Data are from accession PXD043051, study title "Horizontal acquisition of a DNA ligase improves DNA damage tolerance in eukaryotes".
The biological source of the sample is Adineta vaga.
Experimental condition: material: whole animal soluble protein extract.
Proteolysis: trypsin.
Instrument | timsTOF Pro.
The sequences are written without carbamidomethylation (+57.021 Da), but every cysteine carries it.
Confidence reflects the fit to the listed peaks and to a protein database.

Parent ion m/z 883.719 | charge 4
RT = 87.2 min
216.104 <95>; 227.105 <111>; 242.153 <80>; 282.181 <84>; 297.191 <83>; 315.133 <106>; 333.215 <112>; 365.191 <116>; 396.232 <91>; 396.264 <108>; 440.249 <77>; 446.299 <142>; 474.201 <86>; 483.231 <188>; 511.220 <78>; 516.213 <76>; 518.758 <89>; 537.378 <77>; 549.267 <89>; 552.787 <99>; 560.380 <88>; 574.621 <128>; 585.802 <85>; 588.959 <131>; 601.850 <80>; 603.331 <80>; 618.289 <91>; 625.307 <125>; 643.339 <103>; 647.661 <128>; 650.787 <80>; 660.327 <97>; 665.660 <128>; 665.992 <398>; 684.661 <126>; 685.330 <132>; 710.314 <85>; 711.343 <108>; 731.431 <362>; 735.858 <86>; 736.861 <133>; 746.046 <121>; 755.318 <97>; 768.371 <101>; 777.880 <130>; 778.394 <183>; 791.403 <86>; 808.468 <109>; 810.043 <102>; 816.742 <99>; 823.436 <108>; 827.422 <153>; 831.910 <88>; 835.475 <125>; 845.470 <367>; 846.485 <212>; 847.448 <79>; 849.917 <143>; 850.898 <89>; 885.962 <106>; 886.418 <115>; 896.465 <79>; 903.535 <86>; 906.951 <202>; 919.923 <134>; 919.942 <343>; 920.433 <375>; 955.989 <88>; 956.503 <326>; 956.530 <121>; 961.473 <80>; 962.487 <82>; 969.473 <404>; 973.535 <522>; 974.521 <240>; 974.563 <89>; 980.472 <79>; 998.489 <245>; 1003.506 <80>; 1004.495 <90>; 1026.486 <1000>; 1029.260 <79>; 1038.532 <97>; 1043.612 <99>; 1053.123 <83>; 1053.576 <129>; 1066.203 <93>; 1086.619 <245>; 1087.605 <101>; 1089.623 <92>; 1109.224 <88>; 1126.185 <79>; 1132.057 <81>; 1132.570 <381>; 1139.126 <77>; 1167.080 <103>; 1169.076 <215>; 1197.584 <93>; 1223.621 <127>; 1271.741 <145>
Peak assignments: 242.153 (internal AAV); 282.181 (internal PIA); 333.215 (y(3)); 446.299 (y(4)); 665.660 (b(20) 3+); 684.661 (b(21) 3+); 731.431 (y(7)); 735.858 (b(14) 2+); 778.394 (b(24) 3+); 845.470 (y(8)); 886.418 (b(9)-H2O); 896.465 (b(27) 3+); 919.942 (b(18) 2+); 956.503 (y(9)-NH3); 969.473 (b(19) 2+); 973.535 (y(9)); 1003.506 (b(10)); 1026.486 (b(21) 2+); 1086.619 (y(10)); 1167.080 (b(24) 2+); 1197.584 (b(12)); 1223.621 (b(25) 2+)
Best hit: FSGASHGFIVGHICPEAAVGGPIALIQNGDIISVK
Certainty: very likely, 90%
PTMs: only the fixed ones
Chemical formula: C159H251N43O46S
Bonds covered: 14 of 34
Source protein: dihydroxy-acid dehydratase (IlvD, A0A4Y5R903)
Location: 498-532
Order not fixed by the main ion series: F1-V10, G11-H12, I13-C14, P15-A18, P22-A24, G29-I31, S33-K35